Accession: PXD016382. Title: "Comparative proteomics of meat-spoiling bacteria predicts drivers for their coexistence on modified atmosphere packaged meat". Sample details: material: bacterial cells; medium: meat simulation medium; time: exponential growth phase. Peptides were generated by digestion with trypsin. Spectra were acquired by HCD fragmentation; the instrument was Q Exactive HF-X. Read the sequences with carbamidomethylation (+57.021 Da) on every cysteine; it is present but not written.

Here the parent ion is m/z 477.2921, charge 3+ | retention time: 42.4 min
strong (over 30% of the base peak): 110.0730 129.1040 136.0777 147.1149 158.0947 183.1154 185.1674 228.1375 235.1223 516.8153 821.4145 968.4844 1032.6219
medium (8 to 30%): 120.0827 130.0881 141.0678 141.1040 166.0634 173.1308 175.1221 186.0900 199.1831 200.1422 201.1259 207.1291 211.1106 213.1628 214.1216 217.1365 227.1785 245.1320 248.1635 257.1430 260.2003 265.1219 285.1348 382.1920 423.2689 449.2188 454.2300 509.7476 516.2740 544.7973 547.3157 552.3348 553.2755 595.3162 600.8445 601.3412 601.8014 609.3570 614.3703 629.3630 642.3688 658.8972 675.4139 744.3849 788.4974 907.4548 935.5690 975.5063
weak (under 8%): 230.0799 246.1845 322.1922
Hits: {"IVNAPFIKVEATK": "99%"}
Mods: none; Calculated monoisotopic mass: 1428.8341 Da; Precursor mass error: +14.3 ppm; Explained intensity: 38%; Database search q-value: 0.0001; Source protein: ATP-dependent protease ATPase subunit HslU (hslU, A0AAW8RD43); Residues: 76-88; Organism: Carnobacterium divergens; Neutral mass: 1428.854 Da
Peak assignments: 147.1149 y1, 248.1635 y2, 547.3157 y5, 675.4139 y6, 788.4974 y7, 935.5690 y8, 1032.6219 y9, 516.8153 y9^2, 552.3348 y10^2, 609.3570 y11^2, 658.8972 y12^2, 213.1628 b2, 642.3688 b6, 129.1040 y1-18, 130.0881 y1-17, 600.8445 y11-17^2, 185.1674 a2, 614.3703 a6, 120.0827 Imm-F, 601.3412 y11-17^2 isotope
Probable co-eluting peptide: LNPHFPEGDYLK (3+, m/z 477.25): 228.1375 b2, 260.2003 y2, 423.2689 y3, 595.3162 y5, 821.4145 y7, 968.4844 y8